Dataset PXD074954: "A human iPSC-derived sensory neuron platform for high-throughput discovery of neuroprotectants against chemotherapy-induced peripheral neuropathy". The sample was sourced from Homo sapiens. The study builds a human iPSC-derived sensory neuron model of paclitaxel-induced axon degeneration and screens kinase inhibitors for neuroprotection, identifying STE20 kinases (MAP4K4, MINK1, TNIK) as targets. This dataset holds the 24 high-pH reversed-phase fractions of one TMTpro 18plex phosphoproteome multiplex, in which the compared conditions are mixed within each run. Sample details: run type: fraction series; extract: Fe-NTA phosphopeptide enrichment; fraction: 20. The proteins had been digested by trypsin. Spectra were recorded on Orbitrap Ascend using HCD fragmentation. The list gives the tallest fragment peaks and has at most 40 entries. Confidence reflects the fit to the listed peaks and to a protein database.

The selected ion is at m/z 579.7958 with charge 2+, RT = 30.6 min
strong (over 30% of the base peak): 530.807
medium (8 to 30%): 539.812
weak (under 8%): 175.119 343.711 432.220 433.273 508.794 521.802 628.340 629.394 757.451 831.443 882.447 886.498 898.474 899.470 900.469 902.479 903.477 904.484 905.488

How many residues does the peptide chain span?
7 residues long.

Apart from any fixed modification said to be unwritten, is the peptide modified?
Yes. To be listed: a TMTpro tag on the N-terminus and phosphorylation on T3.

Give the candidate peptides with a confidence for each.
[+304.2071]-QLT[+79.9663]GAER
Confidence: firm

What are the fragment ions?
y1 (175.119); y4 (432.220); b1 (433.273); y6-H3PO4 (628.340); b3-H3PO4 (629.394); b5-H3PO4 (757.451); b6-H3PO4 (886.498); precursor-H3PO4++ (530.807)

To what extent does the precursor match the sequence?
The m/z calculates to 579.7956, so the error is +0.3 ppm.

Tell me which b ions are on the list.
b1.

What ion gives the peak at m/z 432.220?
The annotation at m/z 432.220 is y4, which stands for the last 4 residues (GAER), charge 1+.

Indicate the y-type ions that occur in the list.
y1 and y4.